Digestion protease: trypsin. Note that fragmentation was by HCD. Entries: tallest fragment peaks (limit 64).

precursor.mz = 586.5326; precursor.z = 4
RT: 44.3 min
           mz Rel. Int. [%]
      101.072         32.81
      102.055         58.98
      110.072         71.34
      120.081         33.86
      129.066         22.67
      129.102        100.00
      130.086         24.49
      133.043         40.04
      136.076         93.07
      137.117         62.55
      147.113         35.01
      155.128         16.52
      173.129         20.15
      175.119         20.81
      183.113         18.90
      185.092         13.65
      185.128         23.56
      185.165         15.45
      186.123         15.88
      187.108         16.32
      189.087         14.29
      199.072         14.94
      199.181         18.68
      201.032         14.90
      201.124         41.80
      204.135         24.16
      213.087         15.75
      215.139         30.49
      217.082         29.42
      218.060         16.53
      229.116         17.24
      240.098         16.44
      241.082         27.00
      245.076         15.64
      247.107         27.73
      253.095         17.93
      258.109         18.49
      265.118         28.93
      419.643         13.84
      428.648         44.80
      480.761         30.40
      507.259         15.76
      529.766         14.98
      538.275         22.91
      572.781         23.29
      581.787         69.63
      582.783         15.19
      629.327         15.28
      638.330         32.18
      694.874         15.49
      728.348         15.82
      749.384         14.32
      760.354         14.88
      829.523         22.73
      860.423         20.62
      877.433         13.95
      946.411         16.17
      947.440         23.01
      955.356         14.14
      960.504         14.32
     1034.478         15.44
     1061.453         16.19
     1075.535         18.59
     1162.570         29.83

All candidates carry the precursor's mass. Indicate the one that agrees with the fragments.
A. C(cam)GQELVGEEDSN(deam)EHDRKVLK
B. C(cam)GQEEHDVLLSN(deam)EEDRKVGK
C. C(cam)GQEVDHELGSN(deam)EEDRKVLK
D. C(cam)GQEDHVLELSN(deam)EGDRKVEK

C(cam)GQEEHDVLLSN(deam)EEDRKVGK, labeled B.

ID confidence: very strong
Marked peaks: 101.072 (immonium Q), 102.055 (immonium E), 110.072 (immonium H), 129.102 (y1-H2O), 130.086 (y1-NH3), 133.043 (a1), 147.113 (y1), 186.123 (y2-H2O), 187.108 (y2-NH3), 204.135 (y2), 218.060 (b2), 419.643 (b7-H2O^2), 428.648 (b7^2), 480.761 (y8^2), 529.766 (y9-NH3^2), 538.275 (y9^2), 572.781 (y10-H2O^2), 581.787 (y10^2), 629.327 (y11-H2O^2), 638.330 (y11^2), 694.874 (y12^2), 728.348 (y19^3), 955.356 (b8), 960.504 (y8), 1075.535 (y9), 1162.570 (y10)